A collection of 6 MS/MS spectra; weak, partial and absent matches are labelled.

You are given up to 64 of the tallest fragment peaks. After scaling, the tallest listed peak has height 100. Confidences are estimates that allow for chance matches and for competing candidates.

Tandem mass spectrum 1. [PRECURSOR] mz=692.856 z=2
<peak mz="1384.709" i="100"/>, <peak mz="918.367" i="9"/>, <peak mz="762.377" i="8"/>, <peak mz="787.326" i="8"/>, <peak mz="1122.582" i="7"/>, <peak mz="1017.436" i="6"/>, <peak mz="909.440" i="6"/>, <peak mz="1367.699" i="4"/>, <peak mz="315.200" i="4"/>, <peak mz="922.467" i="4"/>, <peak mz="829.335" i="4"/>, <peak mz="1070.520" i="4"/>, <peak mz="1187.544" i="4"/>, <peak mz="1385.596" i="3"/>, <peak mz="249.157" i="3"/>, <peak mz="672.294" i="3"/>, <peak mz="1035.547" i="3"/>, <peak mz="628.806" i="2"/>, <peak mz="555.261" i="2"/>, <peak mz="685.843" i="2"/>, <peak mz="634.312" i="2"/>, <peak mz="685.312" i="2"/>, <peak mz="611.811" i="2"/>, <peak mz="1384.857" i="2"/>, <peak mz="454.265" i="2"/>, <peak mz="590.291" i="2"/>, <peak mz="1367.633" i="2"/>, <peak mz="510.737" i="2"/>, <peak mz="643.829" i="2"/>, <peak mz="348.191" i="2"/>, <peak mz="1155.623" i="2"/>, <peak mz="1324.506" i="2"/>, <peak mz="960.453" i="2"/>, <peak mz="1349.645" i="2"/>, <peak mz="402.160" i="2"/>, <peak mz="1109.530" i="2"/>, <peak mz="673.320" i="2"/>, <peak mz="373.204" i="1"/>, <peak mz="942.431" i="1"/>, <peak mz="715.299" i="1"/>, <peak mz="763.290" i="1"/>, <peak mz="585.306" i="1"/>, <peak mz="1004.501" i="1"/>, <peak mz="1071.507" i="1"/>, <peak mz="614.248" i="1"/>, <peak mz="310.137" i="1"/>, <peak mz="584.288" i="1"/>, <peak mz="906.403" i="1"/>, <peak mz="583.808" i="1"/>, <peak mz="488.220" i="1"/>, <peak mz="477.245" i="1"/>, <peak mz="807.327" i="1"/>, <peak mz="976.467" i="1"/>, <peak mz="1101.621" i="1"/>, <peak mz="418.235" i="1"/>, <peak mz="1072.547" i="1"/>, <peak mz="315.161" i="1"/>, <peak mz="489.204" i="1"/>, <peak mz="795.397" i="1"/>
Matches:
1. VYSLNDDLKPAK with a sodium ion in place of a proton (+21.982 Da) (unlocalised) | 40%
Annotated peaks: {"y3+": 315.20, "b10++": 584.29, "y11-H2O++": 634.31, "b7+": 829.34, "y8+": 922.47, "b8+": 942.43, "y9+": 1035.55, "b9+": 1070.52, "y10+": 1122.58, "precursor+": 1384.71}

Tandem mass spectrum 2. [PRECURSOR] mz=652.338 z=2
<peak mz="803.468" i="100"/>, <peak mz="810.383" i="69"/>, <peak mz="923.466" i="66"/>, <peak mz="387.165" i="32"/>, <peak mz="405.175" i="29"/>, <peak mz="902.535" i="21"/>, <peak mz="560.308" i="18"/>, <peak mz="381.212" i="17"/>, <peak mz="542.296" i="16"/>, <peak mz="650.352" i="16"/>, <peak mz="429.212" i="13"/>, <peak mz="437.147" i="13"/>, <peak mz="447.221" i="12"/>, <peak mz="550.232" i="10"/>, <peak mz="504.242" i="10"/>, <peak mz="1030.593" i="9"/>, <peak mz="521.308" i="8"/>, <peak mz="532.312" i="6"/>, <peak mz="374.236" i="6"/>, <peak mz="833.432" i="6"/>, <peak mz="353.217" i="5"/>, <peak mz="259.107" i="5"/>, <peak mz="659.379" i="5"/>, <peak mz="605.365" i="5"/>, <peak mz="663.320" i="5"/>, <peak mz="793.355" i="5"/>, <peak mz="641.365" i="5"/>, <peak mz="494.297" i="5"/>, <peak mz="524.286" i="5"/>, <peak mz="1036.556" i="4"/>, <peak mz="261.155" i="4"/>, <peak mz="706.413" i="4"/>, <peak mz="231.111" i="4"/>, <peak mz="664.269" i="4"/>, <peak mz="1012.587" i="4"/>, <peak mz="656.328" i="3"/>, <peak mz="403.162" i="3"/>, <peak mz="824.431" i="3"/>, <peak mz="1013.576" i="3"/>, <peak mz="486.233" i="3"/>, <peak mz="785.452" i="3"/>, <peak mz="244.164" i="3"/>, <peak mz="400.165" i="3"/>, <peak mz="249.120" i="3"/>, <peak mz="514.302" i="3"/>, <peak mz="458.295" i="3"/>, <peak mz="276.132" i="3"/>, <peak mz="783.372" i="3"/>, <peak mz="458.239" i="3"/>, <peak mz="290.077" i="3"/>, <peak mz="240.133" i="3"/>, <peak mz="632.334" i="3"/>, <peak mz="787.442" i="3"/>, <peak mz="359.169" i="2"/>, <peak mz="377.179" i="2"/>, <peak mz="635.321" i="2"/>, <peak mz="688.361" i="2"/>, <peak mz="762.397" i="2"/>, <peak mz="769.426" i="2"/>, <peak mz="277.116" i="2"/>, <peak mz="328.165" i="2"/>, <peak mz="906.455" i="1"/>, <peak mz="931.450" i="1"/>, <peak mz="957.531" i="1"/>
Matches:
1. D[-18.0106]GIILC[+57.0215]EFINK | 85%
Share of listed intensity explained: 40%; Backbone bonds with an ion: 7 of 10; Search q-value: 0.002; Order not shown by the fragments: D1-I3, N10-K11
Annotated peaks: {"a3+": 240.13, "y2+": 261.16, "a4+": 353.22, "y3+": 374.24, "b4+": 381.21, "LC[+57.0215]E internal": 403.16, "C[+57.0215]EF internal": 437.15, "b5+": 494.30, "EFIN internal": 504.24, "y4+": 521.31, "LC[+57.0215]EF internal": 550.23, "y5-H2O+": 632.33, "y5+": 650.35, "b7+": 783.37, "y6-NH3+": 793.36, "y6+": 810.38, "y7+": 923.47, "y8+": 1036.56}

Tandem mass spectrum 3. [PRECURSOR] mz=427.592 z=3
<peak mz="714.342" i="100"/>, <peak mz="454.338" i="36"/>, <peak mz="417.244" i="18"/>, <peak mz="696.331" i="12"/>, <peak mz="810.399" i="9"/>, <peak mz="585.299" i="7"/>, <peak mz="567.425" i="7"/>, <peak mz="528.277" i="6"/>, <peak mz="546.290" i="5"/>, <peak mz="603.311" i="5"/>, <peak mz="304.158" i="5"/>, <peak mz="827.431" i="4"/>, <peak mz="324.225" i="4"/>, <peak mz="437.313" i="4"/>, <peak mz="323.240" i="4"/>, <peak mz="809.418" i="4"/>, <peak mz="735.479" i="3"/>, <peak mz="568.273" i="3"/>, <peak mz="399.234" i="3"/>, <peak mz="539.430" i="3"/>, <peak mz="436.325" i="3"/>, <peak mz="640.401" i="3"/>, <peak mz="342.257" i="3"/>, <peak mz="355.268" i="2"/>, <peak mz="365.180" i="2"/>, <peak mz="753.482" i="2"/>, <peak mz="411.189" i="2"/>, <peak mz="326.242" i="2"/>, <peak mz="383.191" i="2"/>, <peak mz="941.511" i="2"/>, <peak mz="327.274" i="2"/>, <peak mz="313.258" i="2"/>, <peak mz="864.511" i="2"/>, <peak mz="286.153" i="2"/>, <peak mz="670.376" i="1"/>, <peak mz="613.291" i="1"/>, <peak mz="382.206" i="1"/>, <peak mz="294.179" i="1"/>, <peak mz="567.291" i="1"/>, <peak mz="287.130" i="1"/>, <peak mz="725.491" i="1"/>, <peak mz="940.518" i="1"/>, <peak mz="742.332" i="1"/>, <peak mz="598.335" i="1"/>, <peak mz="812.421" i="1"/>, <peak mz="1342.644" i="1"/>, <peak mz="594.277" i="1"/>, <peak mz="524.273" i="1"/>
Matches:
1. KLVILEGE[-18.0106]LER | 45%
2. KLVILE[-18.0106]GELER | 35%
Annotated peaks, taking the likeliest candidate: {"y2-H2O+": 286.15, "y2-NH3+": 287.13, "y2+": 304.16, "a3+": 313.26, "b3-H2O+": 323.24, "b3-NH3+": 324.23, "LVI internal": 326.24, "y3-H2O+": 399.23, "LEGE[-18.0106] internal": 411.19, "y3+": 417.24, "b4-H2O+": 436.33, "b4-NH3+": 437.31, "b4+": 454.34, "y4+": 528.28, "a5+": 539.43, "y5-H2O+": 567.29, "b5+": 567.43, "y5-NH3+": 568.27, "y5+": 585.30, "y6-H2O+": 696.33, "y6+": 714.34, "a7+": 725.49, "b7-H2O+": 735.48, "b7+": 753.48, "y7-H2O+": 809.42, "y7-NH3+": 810.40, "y7+": 827.43, "b8+": 864.51, "y8+": 940.52}

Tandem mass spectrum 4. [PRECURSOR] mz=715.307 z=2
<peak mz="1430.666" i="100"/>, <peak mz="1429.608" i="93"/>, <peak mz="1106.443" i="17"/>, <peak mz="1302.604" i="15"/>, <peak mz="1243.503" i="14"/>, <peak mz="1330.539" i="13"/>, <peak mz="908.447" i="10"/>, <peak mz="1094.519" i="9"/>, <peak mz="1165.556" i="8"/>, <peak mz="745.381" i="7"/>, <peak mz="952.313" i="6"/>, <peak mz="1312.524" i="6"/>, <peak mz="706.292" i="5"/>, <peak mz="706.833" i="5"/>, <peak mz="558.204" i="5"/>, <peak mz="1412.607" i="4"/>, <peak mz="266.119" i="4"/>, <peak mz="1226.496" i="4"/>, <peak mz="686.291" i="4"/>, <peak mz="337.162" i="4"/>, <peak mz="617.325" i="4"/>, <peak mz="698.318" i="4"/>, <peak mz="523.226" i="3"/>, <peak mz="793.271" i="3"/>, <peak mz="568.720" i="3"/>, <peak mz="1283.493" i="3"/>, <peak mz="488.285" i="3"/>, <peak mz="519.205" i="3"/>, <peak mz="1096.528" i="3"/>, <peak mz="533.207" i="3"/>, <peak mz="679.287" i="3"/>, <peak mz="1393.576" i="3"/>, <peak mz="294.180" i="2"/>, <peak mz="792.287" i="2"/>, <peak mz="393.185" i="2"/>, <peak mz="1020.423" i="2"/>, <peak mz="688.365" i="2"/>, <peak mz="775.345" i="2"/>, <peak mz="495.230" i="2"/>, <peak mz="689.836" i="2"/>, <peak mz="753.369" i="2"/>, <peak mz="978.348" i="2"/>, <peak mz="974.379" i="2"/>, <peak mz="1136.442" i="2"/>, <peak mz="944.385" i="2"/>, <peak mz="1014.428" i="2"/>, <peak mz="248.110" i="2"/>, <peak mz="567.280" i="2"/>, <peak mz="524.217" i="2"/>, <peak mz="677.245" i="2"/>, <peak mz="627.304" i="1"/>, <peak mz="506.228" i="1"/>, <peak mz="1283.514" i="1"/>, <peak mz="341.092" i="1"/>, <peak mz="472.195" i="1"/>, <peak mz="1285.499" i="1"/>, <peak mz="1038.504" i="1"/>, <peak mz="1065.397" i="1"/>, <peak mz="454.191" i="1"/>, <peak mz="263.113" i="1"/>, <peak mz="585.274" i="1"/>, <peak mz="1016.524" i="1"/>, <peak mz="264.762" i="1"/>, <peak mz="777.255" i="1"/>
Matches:
1. VSHSEDDC[+57.0215]LAFK plus a sodium ion in place of a proton (+21.982 Da), site not determined | 90%
Annotated peaks: {"y2+": 294.18, "b4-H2O+": 393.19, "b9++": 533.21, "b10++": 568.72, "b6+": 677.25, "precursor-H2O++": 706.29, "y6+": 753.37, "b7+": 792.29, "b8+": 952.31, "b9+": 1065.40, "y9+": 1106.44, "b10+": 1136.44, "y10-NH3+": 1226.50, "y10+": 1243.50, "b11+": 1283.49, "y11-H2O+": 1312.52, "y11+": 1330.54, "precursor+": 1429.61}

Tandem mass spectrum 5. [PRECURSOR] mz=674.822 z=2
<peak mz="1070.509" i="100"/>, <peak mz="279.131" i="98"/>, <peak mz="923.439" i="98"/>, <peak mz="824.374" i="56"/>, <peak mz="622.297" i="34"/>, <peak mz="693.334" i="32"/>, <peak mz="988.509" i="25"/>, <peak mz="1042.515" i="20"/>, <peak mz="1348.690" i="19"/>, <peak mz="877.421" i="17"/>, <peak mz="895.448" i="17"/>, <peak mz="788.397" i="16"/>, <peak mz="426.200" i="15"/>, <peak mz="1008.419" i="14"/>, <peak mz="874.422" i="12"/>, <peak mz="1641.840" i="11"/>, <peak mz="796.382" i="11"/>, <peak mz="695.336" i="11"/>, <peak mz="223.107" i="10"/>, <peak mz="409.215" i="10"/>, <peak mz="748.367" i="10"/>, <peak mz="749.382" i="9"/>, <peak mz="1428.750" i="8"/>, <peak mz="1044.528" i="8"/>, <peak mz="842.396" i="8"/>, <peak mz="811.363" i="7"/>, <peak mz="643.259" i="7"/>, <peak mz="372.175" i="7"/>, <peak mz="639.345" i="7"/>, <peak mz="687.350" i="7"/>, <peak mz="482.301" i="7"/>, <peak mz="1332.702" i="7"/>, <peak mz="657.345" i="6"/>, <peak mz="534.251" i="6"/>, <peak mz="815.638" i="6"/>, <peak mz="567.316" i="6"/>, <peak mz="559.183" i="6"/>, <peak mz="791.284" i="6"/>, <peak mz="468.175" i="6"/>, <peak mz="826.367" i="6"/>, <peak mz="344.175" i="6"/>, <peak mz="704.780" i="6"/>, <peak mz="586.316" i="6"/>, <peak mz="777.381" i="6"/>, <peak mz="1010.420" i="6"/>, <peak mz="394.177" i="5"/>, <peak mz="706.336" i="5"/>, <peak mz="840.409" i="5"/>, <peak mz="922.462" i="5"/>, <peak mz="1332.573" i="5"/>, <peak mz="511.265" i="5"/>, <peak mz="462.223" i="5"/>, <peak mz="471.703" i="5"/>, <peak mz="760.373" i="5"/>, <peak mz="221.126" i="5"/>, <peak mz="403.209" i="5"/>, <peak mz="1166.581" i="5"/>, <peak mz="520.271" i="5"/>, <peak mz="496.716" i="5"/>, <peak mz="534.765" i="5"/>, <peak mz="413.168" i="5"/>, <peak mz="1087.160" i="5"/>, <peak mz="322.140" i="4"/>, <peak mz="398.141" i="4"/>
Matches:
1. LDAHGQAMVFPY | 85%
Share of listed intensity explained: 55%; Backbone bonds with an ion: 5 of 11; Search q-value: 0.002; Termini: one end was not made by the enzyme; Order not shown by the fragments: L1-Q6, P11-Y12
Annotated peaks: {"y2+": 279.13, "y3+": 426.20, "b9++": 462.22, "b6+": 622.30, "b7+": 693.33, "a8+": 796.38, "b8+": 824.37, "a9+": 895.45, "b9+": 923.44, "a10+": 1042.52, "b10+": 1070.51}

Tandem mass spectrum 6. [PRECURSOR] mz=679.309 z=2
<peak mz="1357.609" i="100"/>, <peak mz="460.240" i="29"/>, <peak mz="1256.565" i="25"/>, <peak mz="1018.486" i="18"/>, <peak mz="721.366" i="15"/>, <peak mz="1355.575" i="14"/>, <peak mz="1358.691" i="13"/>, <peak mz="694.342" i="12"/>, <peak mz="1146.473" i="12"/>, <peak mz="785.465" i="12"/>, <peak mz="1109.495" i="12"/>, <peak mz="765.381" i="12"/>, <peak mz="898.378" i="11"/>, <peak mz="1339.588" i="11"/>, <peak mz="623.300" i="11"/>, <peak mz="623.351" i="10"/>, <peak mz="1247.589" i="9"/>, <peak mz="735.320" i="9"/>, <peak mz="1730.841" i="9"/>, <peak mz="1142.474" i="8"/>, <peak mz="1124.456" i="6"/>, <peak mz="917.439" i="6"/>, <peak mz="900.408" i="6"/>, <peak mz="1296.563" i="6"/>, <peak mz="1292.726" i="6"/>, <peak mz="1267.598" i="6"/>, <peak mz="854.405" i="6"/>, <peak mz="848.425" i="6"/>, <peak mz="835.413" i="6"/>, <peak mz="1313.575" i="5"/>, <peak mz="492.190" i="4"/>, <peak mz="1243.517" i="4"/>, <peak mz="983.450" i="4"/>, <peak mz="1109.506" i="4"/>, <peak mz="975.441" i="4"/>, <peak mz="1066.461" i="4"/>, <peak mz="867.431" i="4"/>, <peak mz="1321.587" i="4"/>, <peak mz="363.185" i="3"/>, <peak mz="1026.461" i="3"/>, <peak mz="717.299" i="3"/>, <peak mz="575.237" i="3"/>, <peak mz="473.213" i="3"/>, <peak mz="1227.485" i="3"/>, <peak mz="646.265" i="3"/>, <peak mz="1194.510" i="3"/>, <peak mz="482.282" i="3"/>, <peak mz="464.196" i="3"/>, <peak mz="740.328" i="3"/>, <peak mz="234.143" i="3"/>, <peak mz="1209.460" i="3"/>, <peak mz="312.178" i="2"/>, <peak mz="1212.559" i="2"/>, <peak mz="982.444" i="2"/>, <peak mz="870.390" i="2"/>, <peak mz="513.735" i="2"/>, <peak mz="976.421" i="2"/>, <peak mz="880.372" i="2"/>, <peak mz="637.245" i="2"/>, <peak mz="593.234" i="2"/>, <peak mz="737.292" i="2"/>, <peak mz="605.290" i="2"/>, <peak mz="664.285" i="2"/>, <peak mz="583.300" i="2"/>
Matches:
1. TFT[-18.0106]C[+57.0215]TAAYPESK | 75%
2. TFTC[+57.0215]T[-18.0106]AAYPESK | 10%
Annotated peaks, taking the likeliest candidate: {"y2+": 234.14, "y3+": 363.19, "y4+": 460.24, "a4+": 464.20, "b4+": 492.19, "y9++": 513.74, "b5-H2O+": 575.24, "b5+": 593.23, "y5-H2O+": 605.29, "y5+": 623.30, "b6-H2O+": 646.27, "b6+": 664.29, "y6+": 694.34, "b7-H2O+": 717.30, "b7+": 735.32, "y7+": 765.38, "y8-H2O+": 848.43, "b8-H2O+": 880.37, "b8+": 898.38, "y9+": 1026.46, "y10+": 1109.50, "b10+": 1124.46, "y11+": 1256.57, "precursor+": 1357.61}

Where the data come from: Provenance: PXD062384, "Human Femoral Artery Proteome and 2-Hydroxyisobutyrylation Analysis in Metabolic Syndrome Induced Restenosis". Organism of origin: Homo sapiens. Peptides were produced with trypsin as the protease. MS/MS acquired on timsTOF Pro. Note that fragments of known charge are reported as if singly charged.